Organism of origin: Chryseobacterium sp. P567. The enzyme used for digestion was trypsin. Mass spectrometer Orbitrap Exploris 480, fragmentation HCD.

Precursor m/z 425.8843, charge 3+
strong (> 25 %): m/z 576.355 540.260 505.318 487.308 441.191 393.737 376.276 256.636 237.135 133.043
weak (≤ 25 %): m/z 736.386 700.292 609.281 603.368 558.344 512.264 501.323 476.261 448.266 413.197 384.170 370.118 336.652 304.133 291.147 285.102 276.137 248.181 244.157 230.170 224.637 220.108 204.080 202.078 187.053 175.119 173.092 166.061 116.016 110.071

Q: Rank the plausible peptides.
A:
- VHM[Oxidation]GVC[Carbamidomethyl]AEK[TMT6plex] (confidence 99%)

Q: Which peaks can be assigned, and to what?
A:
  110.071 immonium H
  133.043 immonium C(cam)
  230.170 tag ion
  237.135 b2
  244.157 y2-H2O(2+)
  285.102 HM[Oxidation] internal
  304.133 M[Oxidation]GV internal
  376.276 y1
  384.170 b3
  413.197 a4
  441.191 b4
  476.261 b5-CH4SO
  487.308 y2-H2O
  505.318 y2
  512.264 a5
  540.260 b5
  558.344 y3-H2O
  576.355 y3
  700.292 b6
  736.386 y4

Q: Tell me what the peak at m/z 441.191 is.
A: The ion observed at m/z 441.191 is b4. It represents the first 4 residues (VHMG), charge 1+.

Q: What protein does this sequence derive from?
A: acetyl-CoA C-acetyltransferase (EG352_04215, A0AAD0YUA8, Chryseobacterium indologenes), residues 154 to 162 (not unique: other genes encoding it, 5).

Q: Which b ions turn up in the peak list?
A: b2, b3, b4, b5 and b6.

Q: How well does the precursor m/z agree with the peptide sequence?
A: m/z (calc) = 425.8844; error = -0.3 ppm.